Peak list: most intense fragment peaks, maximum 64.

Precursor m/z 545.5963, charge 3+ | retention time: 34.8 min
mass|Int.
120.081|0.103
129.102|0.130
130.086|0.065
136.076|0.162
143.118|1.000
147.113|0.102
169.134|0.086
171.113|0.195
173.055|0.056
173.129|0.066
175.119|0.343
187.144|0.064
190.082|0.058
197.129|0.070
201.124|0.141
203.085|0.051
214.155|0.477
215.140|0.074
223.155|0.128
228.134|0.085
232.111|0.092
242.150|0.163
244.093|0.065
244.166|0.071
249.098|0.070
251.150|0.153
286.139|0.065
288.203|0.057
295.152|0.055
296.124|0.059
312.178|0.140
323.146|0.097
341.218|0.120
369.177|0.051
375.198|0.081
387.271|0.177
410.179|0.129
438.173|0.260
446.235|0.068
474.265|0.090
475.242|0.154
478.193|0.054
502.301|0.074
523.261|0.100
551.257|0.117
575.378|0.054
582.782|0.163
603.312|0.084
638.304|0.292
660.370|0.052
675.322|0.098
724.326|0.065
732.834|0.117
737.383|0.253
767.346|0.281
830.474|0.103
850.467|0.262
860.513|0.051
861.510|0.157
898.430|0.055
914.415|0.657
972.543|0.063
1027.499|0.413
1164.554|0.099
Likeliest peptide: AVDGQHLFEYYHR
P(correct): 99%
Other contenders: none in contention
Modifications: none
Formula: C75H103N21O21
Calculated monoisotopic mass: 1633.7637 Da
Precursor error: +2.0 ppm
Matched intensity: 55%
Cleavages seen: 10 of 12
Protein match: Galectin-9 (LGALS9, O00182)
Observed mass: 1633.767 Da
Order taken from the database: A1-V2, G4-Q5
Matched peaks: y1 at 175.119; y2 at 312.178; y3 at 475.242; y4 at 638.304; y5 at 767.346; y6 at 914.415; y7 at 1027.499; y8 at 1164.554; y8^2 at 582.782; y10^2 at 675.322; y11^2 at 732.834; b2 at 171.113; b3 at 286.139; y2-17 at 295.152; y11-17^2 at 724.326; a2 at 143.118; int. DG at 173.055; int. HL-28 at 223.155; int. HL at 251.150; int. GQH at 323.146; int. DGQH at 438.173; Imm-F at 120.081; Imm-Y at 136.076

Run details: Species: Homo sapiens. Conditions of this sample: clinical group: histologically normal; time: adult; material: monocytes; extract: basic reversed-phase peptide fractionation; method: basic reversed-phase fractionation, LTQ Orbitrap Elite; fraction: 11. The method of fragmentation was HCD.